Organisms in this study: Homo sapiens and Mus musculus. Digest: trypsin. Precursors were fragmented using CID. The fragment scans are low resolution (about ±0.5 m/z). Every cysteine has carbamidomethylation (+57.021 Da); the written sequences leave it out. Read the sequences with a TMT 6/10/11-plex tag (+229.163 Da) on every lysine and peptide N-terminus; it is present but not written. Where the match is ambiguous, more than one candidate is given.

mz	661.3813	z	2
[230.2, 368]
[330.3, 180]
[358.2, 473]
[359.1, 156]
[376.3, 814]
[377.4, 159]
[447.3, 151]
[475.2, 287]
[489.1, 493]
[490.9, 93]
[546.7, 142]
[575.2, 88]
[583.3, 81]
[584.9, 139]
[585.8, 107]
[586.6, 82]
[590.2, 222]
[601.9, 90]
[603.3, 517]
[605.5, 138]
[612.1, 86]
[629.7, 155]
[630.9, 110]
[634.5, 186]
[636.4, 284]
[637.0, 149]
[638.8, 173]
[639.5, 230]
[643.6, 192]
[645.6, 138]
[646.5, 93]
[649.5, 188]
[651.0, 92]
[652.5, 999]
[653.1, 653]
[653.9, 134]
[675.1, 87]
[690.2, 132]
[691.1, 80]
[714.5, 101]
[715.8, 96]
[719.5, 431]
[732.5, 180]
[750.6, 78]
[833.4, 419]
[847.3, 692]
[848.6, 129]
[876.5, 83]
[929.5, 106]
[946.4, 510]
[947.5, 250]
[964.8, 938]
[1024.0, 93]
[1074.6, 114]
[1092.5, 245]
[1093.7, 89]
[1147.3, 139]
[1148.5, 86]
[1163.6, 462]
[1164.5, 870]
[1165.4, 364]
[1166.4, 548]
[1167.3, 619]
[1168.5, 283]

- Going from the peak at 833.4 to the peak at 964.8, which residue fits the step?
  They sit 131.4 apart, and that matches methionine (M) (residue mass 131.0).

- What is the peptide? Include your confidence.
  QMTEQVK
P(correct): 99%

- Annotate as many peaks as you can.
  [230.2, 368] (unknown)
[330.3, 180] (a1)
[358.2, 473] (b1)
[359.1, 156] (b1 isotope)
[376.3, 814] (y1)
[377.4, 159] (y1 isotope)
[447.3, 151] (unknown)
[475.2, 287] (y2)
[489.1, 493] (b2)
[490.9, 93] (unknown)
[546.7, 142] (unknown)
[575.2, 88] (unknown)
[583.3, 81] (unknown)
[584.9, 139] (unknown)
[585.8, 107] (unknown)
[586.6, 82] (unknown)
[590.2, 222] (b3)
[601.9, 90] (unknown)
[603.3, 517] (y3)
[605.5, 138] (unknown)
[612.1, 86] (unknown)
[629.7, 155] (unknown)
[630.9, 110] (unknown)
[634.5, 186] (unknown)
[636.4, 284] (unknown)
[637.0, 149] (unknown)
[638.8, 173] (unknown)
[639.5, 230] (unknown)
[643.6, 192] (unknown)
[645.6, 138] (unknown)
[646.5, 93] (unknown)
[649.5, 188] (unknown)
[651.0, 92] (unknown)
[652.5, 999] (prec-H2O++)
[653.1, 653] (prec-NH3++)
[653.9, 134] (unknown)
[675.1, 87] (unknown)
[690.2, 132] (unknown)
[691.1, 80] (unknown)
[714.5, 101] (unknown)
[715.8, 96] (unknown)
[719.5, 431] (b4)
[732.5, 180] (y4)
[750.6, 78] (unknown)
[833.4, 419] (y5)
[847.3, 692] (b5)
[848.6, 129] (unknown)
[876.5, 83] (unknown)
[929.5, 106] (b6-NH3)
[946.4, 510] (b6)
[947.5, 250] (b6 isotope)
[964.8, 938] (y6)
[1024.0, 93] (unknown)
[1074.6, 114] (unknown)
[1092.5, 245] (unknown)
[1093.7, 89] (unknown)
[1147.3, 139] (unknown)
[1148.5, 86] (unknown)
[1163.6, 462] (unknown)
[1164.5, 870] (unknown)
[1165.4, 364] (unknown)
[1166.4, 548] (unknown)
[1167.3, 619] (unknown)
[1168.5, 283] (unknown)

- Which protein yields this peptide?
  Nuclear pore complex protein Nup85 (Nup85, Q8R480, Mus musculus), residues 461 to 467.

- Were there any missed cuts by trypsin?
  It has none.

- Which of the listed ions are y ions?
  y1, y2, y3, y4, y5 and y6.